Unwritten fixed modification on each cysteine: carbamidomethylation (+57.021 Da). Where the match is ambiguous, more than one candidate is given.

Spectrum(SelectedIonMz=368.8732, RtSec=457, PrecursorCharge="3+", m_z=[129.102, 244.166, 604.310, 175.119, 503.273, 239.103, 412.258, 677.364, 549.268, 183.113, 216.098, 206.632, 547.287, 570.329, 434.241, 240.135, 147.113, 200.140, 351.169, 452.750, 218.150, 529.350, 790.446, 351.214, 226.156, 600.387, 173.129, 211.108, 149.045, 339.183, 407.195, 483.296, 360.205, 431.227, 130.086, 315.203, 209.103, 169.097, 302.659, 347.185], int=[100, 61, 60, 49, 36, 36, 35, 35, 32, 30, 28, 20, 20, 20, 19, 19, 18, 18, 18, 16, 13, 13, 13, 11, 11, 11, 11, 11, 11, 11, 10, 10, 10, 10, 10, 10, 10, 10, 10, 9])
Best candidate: VTNIKDGTTR - almost certain, 99%
PTMs: none; Theoretical neutral mass: 1103.5935 Da; Protein: Argininosuccinate synthase (Ass1, P16460); Residues: 235-244; Protein's organism: Mus musculus
Peak identities: 173.129 = a(2), 175.119 = y(1), 183.113 = b(2)-H2O, 339.183 = y(6)^2, 434.241 = y(4), 452.750 = y(8)^2, 503.273 = y(9)^2, 549.268 = y(5), 677.364 = y(6), 790.446 = y(7)

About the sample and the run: Organism(s): Mus musculus. The protease used was trypsin. Spectra were recorded on LTQ Orbitrap Elite using HCD fragmentation.